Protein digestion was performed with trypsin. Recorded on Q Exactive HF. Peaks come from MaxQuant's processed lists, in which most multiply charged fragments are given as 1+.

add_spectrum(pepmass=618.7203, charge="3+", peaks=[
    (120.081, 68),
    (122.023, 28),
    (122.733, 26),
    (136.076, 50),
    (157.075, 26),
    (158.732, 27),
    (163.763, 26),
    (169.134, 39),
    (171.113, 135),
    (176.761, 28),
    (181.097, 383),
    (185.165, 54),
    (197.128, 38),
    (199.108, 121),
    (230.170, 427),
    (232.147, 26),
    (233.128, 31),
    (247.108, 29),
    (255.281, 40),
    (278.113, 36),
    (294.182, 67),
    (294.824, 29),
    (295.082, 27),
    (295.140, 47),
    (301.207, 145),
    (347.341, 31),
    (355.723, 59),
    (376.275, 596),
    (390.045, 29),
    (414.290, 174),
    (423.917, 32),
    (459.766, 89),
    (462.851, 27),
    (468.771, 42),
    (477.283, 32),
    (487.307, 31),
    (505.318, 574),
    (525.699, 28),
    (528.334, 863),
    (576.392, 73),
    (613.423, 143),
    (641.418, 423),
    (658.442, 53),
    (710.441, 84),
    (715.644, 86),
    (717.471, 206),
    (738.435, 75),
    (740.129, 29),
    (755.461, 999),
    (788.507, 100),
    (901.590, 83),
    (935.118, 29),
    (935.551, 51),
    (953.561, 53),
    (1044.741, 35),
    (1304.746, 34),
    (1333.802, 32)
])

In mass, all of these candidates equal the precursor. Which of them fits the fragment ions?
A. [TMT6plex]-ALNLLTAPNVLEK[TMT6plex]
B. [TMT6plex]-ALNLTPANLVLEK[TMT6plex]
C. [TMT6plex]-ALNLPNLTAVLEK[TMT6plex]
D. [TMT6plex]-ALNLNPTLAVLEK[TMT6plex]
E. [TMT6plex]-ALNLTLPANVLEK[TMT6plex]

It is D, [TMT6plex]-ALNLNPTLAVLEK[TMT6plex]. The number of matched b and y ions is 7 for A, 7 for B, 8 for C, 11 for D and 7 for E.

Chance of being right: 99%
Assignments: 171.11 -> internal-AV, 181.10 -> internal-PT-H2O, 199.11 -> internal-PT, 230.17 -> tag ion, 301.21 -> b1, 376.28 -> y1, 414.29 -> b2, 487.31 -> y2-H2O, 505.32 -> y2, 528.33 -> b3, 613.42 -> a4, 641.42 -> b4, 717.47 -> y4, 738.44 -> b5-NH3, 755.46 -> b5, 788.51 -> y5, 901.59 -> y6, 935.55 -> b7-H2O, 953.56 -> b7